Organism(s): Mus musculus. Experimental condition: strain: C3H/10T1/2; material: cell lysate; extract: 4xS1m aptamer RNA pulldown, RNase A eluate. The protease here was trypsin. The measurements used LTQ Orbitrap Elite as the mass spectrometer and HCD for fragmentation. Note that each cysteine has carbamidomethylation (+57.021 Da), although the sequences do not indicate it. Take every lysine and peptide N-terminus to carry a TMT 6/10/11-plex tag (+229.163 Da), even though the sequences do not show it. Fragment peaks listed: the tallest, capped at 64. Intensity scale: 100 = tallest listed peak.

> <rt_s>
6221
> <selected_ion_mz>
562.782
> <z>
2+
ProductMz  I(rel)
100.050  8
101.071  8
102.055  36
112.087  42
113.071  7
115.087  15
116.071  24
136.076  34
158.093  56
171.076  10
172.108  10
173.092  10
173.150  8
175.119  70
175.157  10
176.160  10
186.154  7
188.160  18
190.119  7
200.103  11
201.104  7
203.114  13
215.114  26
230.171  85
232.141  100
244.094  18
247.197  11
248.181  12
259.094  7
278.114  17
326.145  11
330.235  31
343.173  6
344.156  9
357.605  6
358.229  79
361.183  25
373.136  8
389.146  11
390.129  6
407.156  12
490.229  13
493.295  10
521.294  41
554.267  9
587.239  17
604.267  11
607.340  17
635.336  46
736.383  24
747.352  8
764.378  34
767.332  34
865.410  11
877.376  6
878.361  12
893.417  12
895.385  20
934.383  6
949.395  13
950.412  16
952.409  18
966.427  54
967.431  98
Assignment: QYNEEGR, probability 0.99
PTMs: only the fixed ones | Intensity explained: 67% | Protein match: Heterogeneous nuclear ribonucleoprotein U-like protein 1 (Hnrnpul1, Q8VDM6) | Measured neutral mass: 1123.549 Da
Peak identities: y1 175.119 | y2 232.141 | y3 361.183 | y4 490.229 | y5 604.267 | y6 767.332 | b1 358.229 | b2 521.294 | b3 635.336 | b4 764.378 | b5 893.417 | y1-NH3 158.093 | y2-NH3 215.114 | y3-H2O 343.173 | y3-NH3 344.156 | y5-NH3 587.239 | b4-NH3 747.352 | a1 330.235 | a2 493.295 | a3 607.340 | a4 736.383 | precursor-NH3^2+ 554.267 | int. NE 244.094 | int. EE 259.094 | int. YN 278.114 | int. NEE 373.136 | int. YNE-H2O 389.146 | int. YNE 407.156 | Imm-Q 101.071 | Imm-E 102.055 | Imm-R-NH3 112.087 | Imm-Y 136.076 | cleaved tag 230.171